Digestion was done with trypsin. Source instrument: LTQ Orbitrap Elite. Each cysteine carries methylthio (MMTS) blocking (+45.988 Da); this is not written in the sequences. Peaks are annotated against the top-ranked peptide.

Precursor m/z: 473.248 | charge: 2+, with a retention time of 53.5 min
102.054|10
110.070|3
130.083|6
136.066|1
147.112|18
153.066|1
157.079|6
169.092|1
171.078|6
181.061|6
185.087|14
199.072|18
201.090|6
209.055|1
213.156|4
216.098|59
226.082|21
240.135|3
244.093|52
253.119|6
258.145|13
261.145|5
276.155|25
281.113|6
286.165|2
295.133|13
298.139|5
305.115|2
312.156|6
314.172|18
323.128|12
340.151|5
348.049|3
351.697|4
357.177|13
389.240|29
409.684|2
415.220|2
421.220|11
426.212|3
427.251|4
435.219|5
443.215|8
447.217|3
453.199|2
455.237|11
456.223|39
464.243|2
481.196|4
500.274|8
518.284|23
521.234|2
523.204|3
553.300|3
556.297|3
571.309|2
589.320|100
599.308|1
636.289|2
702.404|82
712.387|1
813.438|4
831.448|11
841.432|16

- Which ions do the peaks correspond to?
  y1 +K = 147.112, y2 +E = 276.155, y3 +I = 389.240, y4 +E = 518.284, y5 +A = 589.320, y6 +L = 702.404, y7 +E = 831.448, b2 +NE = 244.093, b3 +L = 357.177, y2-H2O = 258.145, y4-H2O = 500.274, y5-H2O = 571.309, y7-H2O = 813.438, b2-H2O = 226.082, b3-NH3 = 340.151, a2 = 216.098, precursor-H2O++ = 464.243, internal-ELA = 314.172, internal-ELAE = 443.215, Imm-E = 102.054

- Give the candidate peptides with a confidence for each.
  NELAEIEK
Reliability: very high

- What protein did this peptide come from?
  F-BAR domain-containing protein (HPBE_LOCUS9834, A0A3P7ZEG5), residues 435 to 442.